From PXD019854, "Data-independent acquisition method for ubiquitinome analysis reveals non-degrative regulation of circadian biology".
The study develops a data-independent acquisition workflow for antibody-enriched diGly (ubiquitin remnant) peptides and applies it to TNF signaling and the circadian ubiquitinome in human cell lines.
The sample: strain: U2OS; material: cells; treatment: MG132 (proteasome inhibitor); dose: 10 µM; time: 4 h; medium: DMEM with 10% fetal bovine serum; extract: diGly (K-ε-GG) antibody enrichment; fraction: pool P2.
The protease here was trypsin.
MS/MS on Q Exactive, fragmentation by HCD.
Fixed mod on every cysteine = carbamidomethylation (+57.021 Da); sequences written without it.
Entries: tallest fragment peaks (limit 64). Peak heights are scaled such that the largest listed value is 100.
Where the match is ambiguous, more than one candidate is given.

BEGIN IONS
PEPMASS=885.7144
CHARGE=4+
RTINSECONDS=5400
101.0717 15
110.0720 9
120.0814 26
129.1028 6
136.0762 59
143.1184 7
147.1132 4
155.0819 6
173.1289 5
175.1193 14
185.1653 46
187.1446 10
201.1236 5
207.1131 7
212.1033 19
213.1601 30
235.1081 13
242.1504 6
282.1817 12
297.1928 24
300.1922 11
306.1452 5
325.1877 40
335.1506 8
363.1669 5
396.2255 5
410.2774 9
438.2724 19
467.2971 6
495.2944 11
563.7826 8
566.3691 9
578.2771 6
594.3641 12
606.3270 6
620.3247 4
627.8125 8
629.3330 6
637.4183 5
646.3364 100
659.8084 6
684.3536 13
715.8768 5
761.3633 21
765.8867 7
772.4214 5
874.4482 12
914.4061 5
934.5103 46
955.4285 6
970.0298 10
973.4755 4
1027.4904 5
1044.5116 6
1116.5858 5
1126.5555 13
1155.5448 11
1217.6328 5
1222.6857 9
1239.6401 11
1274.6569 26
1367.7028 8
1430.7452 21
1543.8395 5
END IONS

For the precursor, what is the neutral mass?
3538.828 Da = 4 × (m/z − 1.00728).

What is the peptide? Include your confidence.
IVSLFAEHNDLQYAAPGGLIGVGTK(gg)IDPTLCR 99%

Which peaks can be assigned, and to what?
y5 at 646.3364 | Imm-Y at 136.0762 | a2 at 185.1653 | y17++ at 934.5103 | int(PGGL) at 325.1877 | b2 at 213.1601 | y10 at 1274.6569 | Imm-F at 120.0814 | y12 at 1430.7452 | y6 at 761.3633 | int(PGGLI) at 438.2724 | int(PGG) at 212.1033 | Imm-Q at 101.0717 | y1 at 175.1193 | b12++ at 684.3536 | int(YA) at 235.1081 | b10 at 1126.5555 | b3-H2O at 282.1817 | y7 at 874.4482 | int(PGGLIG) at 495.2944 | b3 at 300.1922 | b11 at 1239.6401 | y18++ at 970.0298 | Imm-H at 110.0720 | y2 at 335.1506 | b10++ at 563.7826 | b12 at 1367.7028 | b13++ at 765.8867 | int(YA-CO) at 207.1131 | int(LQ) at 242.1504 | int(PG) at 155.0819 | int(QYA) at 363.1669 | int(SL) at 201.1236 | y8 at 1116.5858 | int(SL-CO) at 173.1289 | y13++ at 772.4214 | y9 at 1217.6328 | y13 at 1543.8395 | y12++ at 715.8768 | int(YAA) at 306.1452 | b11++ at 620.3247

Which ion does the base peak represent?
At m/z 646.3364 the ion is y5, which denotes the last 5 residues (PTLCR), charge 1+.

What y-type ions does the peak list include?
y1, y2, y5, y6, y7, y8, y9, y10, y12, y13, y17 and y18.